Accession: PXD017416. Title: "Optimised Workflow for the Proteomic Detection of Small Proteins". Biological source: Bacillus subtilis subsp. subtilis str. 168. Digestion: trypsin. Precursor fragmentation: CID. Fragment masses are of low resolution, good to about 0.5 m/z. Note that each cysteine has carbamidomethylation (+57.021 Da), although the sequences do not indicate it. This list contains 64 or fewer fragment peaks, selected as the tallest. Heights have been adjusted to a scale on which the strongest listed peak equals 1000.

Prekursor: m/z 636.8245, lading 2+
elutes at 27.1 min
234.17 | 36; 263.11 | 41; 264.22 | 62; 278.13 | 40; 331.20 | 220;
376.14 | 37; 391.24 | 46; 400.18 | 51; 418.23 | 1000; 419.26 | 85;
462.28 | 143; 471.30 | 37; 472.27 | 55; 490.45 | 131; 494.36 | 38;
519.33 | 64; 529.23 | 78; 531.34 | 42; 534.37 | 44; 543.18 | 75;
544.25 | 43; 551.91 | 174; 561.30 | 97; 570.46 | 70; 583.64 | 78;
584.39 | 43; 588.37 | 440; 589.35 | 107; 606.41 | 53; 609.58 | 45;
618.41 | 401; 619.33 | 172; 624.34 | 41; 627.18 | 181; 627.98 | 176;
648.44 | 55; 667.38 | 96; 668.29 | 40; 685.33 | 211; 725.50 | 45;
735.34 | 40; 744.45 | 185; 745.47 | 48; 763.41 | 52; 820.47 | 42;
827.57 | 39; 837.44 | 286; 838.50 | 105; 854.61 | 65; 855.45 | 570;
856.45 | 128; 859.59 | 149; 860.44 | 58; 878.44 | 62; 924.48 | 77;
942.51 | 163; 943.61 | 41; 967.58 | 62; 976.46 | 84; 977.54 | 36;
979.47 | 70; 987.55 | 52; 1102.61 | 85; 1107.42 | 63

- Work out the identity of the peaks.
  234.17 y2, 331.20 y3, 418.23 y4, 531.34 y5, 588.37 y6, 744.45 y8, 859.59 y9, 987.55 y10, 494.36 y10^2+, 1102.61 y11, 551.91 y11^2+, 529.23 b5, 685.33 b7, 855.45 b9, 942.51 b10, 400.18 y4-H2O, 667.38 b7-H2O, 837.44 b9-H2O, 924.48 b10-H2O, 419.26 y4 M+1, 589.35 y6 M+1, 745.47 y8 M+1, 838.50 b9-H2O M+1, 856.45 b9 M+1, 860.44 y9 M+1, 943.61 b10 M+1

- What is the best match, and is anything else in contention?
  {"GLDQDGVGISPSK": "99%"}